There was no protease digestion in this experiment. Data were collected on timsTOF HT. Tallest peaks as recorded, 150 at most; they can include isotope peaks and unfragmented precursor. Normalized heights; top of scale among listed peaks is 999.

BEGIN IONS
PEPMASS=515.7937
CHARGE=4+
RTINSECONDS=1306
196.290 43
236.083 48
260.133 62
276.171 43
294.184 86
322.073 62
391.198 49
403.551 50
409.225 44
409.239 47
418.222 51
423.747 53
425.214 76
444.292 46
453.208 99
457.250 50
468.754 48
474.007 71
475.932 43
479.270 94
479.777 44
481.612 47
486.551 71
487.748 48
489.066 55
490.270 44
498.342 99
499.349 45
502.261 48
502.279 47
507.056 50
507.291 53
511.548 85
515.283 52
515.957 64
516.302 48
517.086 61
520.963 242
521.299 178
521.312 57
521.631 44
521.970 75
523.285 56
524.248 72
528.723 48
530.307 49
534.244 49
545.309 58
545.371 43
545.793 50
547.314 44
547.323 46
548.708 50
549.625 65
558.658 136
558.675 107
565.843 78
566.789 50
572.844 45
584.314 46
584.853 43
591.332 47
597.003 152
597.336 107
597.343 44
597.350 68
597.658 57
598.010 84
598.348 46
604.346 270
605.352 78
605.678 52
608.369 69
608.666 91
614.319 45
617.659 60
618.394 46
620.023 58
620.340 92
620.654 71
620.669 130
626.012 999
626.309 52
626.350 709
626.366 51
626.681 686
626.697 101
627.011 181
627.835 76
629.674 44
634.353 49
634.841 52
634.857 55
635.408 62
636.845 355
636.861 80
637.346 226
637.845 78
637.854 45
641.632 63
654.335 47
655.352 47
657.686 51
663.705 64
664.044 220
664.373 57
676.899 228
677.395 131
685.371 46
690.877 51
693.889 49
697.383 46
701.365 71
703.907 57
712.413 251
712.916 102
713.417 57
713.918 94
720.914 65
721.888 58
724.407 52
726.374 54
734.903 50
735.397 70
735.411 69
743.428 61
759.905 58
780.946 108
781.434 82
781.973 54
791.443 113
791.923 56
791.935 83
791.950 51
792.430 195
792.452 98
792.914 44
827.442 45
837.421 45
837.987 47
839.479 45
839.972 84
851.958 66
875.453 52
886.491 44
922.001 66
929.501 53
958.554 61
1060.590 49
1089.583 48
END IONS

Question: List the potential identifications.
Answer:
  ALSDLHAHKLRVDPVNFK [99%]

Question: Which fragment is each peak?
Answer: y2-H2O at 276.171; y2 at 294.184; y3-NH3 at 391.198; SDLH internal at 453.208; y8-NH3++ at 479.270; y4-NH3 at 490.270; y4 at 507.291; y13+++ at 520.963; y13+++ M+1 at 521.299; y13+++ M+2 at 521.631; y13+++ M+3 at 521.970; y14+++ at 558.658; y15+++ at 597.003; y15+++ M+1 at 597.336; y5 at 604.346; y5 M+1 at 605.352; y10++ at 608.369; y16+++ at 626.012; y16+++ M+1 at 626.350; y16+++ M+2 at 626.681; y16+++ M+3 at 627.011; y17+++ at 663.705; y11++ at 676.899; y11++ M+1 at 677.395; y6-H2O at 701.365; y12-NH3++ at 703.907; y12++ at 712.413; y12++ M+1 at 712.916; y12++ M+2 at 713.417; y12++ M+3 at 713.918; y13++ at 780.946; y15-NH3++ at 886.491; y16-H2O++ at 929.501

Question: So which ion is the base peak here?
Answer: The m/z 626.012 peak is y16+++, meaning the last 16 residues (SDLHAHKLRVDPVNFK), charge 3+.

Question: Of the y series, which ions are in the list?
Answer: y2, y4, y5, y10, y11, y12, y13, y14, y15, y16 and y17.

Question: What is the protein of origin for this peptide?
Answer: Hemoglobin subunit alpha (Hba, P01942), residues 83 to 100 (other genes whose proteins hold it: 6).